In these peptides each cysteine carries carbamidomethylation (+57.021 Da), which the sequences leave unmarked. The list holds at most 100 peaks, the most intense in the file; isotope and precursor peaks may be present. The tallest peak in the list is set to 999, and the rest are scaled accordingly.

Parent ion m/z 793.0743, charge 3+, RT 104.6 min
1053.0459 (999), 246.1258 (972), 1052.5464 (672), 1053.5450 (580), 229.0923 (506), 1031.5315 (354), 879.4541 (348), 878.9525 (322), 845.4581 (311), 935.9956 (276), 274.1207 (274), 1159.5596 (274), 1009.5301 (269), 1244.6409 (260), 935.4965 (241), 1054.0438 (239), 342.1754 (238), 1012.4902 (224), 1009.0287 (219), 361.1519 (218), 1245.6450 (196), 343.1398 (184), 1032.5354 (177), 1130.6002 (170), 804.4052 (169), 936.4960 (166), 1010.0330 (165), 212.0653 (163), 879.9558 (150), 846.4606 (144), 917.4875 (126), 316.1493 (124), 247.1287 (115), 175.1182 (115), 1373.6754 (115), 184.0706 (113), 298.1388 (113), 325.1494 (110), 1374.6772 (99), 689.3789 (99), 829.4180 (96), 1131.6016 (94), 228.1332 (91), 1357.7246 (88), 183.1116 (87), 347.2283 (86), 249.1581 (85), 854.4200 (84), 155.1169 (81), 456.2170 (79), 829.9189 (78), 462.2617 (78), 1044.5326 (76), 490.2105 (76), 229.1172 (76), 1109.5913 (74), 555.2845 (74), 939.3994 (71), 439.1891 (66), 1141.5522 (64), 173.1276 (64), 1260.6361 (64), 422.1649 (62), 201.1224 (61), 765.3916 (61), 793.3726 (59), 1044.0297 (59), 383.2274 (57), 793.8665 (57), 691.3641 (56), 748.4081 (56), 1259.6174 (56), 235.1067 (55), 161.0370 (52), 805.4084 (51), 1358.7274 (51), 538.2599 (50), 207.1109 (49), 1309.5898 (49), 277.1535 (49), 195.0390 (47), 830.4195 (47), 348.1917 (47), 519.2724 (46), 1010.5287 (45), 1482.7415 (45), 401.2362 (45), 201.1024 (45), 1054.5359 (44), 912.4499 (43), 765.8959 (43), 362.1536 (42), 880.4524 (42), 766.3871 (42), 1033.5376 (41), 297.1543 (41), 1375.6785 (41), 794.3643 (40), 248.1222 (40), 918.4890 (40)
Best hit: CLSFIVQRPTSNEPGFQLQR
Assignment confidence: 0.99
Modified residues: only the fixed ones
Molecular formula: C104H165N31O31S
Monoisotopic mass: 2376.2008 Da
Precursor error: +0.1 ppm
Cleavages seen: 10 of 19
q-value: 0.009
Measured neutral mass: 2376.201 Da
Peak annotations:
y1+ 175.1182
a2+ 246.1258
a2+ isotope 247.1287
b2+ 274.1207
b3-H2O+ 343.1398
internal LSF 348.1917
b3+ 361.1519
b3+ isotope 362.1536
b4-H2O+ 490.2105
y6+ 748.4081
y13++ 765.3916
y13++ isotope 765.8959
y14++ 829.4180
y14++ isotope 829.9189
y14++ 2nd isotope 830.4195
y7+ 845.4581
y7+ isotope 846.4606
y15++ 878.9525
y15++ isotope 879.4541
y15++ 2nd isotope 879.9558
y15++ 3rd isotope 880.4524
y16++ 935.4965
y16++ isotope 935.9956
y16++ 2nd isotope 936.4960
y17++ 1009.0287
y17++ isotope 1009.5301
y17++ 2nd isotope 1010.0330
y17++ 3rd isotope 1010.5287
y18-NH3++ 1044.0297
y18-NH3++ isotope 1044.5326
y18++ 1052.5464
y18++ isotope 1053.0459
y18++ 2nd isotope 1053.5450
y18++ 3rd isotope 1054.0438
y12+ 1373.6754
y12+ isotope 1374.6772
y12+ 2nd isotope 1375.6785

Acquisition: Protein cleavage by trypsin. These spectra were measured on Q Exactive.